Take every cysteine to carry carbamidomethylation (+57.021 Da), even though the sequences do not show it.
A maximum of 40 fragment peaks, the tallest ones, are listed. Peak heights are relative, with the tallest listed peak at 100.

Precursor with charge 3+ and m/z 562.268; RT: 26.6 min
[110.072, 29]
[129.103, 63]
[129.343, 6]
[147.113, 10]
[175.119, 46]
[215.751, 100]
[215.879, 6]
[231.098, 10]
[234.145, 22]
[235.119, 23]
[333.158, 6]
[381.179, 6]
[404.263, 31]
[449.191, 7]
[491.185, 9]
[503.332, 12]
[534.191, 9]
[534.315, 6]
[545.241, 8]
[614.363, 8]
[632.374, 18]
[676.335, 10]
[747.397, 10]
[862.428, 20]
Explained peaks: [(175.12, "y1 +R"), (404.26, "y3 +TK"), (503.33, "y4 +V"), (632.37, "y5 +E"), (747.40, "y6 +D"), (862.43, "y7 +D"), (333.16, "b3 +KGM(ox)"), (676.34, "b6 +ETI"), (614.36, "y5-H2O"), (545.24, "b5-H2O"), (491.19, "int. IM(ox)DD")]
Best hit: KGM(ox)ETIM(ox)DDEVTKR 99%
Modifications: oxidation on M3 and oxidation on M7
Molecular formula: C67H117N19O27S2
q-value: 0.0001
Precursor neutral mass: 1683.782 Da

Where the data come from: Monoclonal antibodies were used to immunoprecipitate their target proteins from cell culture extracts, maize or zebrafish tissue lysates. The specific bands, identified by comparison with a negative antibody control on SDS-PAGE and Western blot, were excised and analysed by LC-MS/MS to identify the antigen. Sample conditions: material: SDS-PAGE gel band of immunoprecipitate; treatment: immunoprecipitation with monoclonal antibody; extract: antibody pull-down, in-gel digest. Enzymatic digestion was performed using trypsin. Precursors were fragmented using HCD.